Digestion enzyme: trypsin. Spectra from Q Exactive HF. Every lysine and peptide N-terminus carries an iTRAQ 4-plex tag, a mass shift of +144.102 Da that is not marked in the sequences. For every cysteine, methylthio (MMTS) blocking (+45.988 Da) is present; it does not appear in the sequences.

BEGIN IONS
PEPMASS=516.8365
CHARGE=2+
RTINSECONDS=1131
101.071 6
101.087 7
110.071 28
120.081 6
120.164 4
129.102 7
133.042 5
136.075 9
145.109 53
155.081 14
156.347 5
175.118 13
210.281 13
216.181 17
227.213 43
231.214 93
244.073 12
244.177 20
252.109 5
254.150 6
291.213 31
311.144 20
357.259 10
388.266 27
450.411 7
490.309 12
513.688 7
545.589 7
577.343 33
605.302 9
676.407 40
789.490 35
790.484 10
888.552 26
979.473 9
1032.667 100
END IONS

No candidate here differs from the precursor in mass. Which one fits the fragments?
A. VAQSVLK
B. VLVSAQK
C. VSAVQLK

Candidate B, VLVSAQK. In terms of matched b and y ions, the counts are 3 for A, 7 for B and 3 for C.

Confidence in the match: fairly confident
Peak identities: 101.071 imm. Q; 145.109 tag ion; 216.181 a(1); 244.177 b(1); 291.213 y(1); 357.259 b(2); 490.309 y(3); 577.343 y(4); 676.407 y(5); 789.490 y(6); 1032.667 p